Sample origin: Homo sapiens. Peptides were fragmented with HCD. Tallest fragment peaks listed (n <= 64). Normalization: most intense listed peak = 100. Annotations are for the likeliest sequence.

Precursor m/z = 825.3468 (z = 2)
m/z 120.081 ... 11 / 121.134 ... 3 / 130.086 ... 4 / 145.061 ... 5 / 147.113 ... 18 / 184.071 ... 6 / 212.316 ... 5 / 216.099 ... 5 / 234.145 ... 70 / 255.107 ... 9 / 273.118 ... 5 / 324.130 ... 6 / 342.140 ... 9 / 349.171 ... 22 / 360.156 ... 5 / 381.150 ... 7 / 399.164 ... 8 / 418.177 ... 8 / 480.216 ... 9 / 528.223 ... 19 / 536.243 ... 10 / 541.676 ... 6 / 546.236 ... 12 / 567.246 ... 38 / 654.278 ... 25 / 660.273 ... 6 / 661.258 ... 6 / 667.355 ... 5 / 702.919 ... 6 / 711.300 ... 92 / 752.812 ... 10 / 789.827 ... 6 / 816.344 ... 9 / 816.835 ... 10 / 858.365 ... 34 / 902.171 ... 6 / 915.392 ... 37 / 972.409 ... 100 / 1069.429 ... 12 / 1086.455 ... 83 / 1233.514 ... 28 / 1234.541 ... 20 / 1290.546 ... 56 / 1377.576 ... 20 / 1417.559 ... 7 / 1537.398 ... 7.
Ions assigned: 120.081 -> imm F; 130.086 -> y1-17; 145.061 -> int(GS); 147.113 -> y1; 216.099 -> b3; 234.145 -> y2; 255.107 -> b4-18; 273.118 -> b4; 342.140 -> b5-18; 349.171 -> y3; 360.156 -> b5; 399.164 -> b6-18; 480.216 -> y4; 546.236 -> b7-18; 567.246 -> y5; 654.278 -> y6; 660.273 -> b8-18; 661.258 -> b8-17; 711.300 -> y7; 752.812 -> y16-17(2+); 789.827 -> y17(2+); 816.344 -> prec-18(2+); 816.835 -> prec-17(2+); 858.365 -> y8; 915.392 -> y9; 972.409 -> y10; 1069.429 -> y11-17; 1086.455 -> y11; 1233.514 -> y12; 1290.546 -> y13; 1377.576 -> y14; 1417.559 -> y15-17
Candidate: AGSGSGFNGGFGSSMDSK (0.99)
Modified residues: none
Mass error: +0.2 ppm
Explained intensity: 87%
Species: Homo sapiens
Observed mass: 1648.679 Da